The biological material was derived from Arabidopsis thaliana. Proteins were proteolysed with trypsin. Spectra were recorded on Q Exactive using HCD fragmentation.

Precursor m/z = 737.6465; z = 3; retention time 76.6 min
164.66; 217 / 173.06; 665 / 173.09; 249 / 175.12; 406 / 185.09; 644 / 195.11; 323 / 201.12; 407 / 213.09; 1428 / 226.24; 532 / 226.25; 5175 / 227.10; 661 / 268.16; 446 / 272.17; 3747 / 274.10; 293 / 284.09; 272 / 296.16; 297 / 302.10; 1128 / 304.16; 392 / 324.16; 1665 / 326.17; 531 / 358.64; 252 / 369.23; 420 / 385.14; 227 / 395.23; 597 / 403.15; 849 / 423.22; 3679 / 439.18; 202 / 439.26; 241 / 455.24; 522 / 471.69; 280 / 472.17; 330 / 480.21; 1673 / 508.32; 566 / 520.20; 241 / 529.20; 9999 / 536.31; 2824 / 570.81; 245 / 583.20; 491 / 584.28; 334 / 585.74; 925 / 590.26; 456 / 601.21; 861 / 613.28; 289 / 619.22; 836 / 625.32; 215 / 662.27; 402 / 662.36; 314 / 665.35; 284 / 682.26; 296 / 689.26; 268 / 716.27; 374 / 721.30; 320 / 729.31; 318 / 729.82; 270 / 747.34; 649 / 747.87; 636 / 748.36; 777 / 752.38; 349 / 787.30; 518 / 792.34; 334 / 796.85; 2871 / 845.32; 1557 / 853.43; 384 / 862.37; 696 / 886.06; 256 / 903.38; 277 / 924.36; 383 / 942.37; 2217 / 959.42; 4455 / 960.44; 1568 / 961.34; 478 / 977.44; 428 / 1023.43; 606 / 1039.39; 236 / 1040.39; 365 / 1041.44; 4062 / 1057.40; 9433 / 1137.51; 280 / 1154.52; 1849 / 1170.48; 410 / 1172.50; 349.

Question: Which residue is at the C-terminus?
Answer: Arginine (R)

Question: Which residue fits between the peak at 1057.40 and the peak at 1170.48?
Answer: Observed 113.08, residue mass 113.08, matched to leucine or isoleucine (L/I).

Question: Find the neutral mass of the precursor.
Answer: Using (m/z − 1.00728) × 3, the mass is 2209.918 Da.

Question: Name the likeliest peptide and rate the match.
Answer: DGETSEPPEVIPDYENS[Phospho]PR - 99%

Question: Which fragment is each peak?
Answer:
173.06	b2
175.12	y1
185.09	PD-CO internal
195.11	PP internal
213.09	PD internal
227.10	EP internal
272.17	y2
274.10	a3
284.09	b3-H2O
302.10	b3
324.16	EPP internal
326.17	PEV internal
385.14	b4-H2O
403.15	b4
423.22	PPEV internal
455.24	y4-H3PO4
472.17	b5-H2O
480.21	y8-H3PO4 2+
520.20	y8-H2O 2+
529.20	y8 2+
536.31	PPEVI internal
584.28	y5-H3PO4
585.74	y9 2+
601.21	b6-H2O
619.22	b6
682.26	y5
716.27	b7
747.34	y6-H3PO4
747.87	y13-H3PO4 2+
748.36	y13-H3PO4 2+ isotope
796.85	y13 2+
845.32	y6
862.37	y7-H3PO4
924.36	b9-H2O
942.37	b9
959.42	y8-H3PO4
1023.43	b10-H2O
1039.39	y8-H2O
1041.44	b10
1057.40	y8
1154.52	b11
1170.48	y9

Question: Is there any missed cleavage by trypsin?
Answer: It has none.

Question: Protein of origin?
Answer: Cyclin-dependent kinase F-1 (CDKF-1, O80345), residues 192 to 210.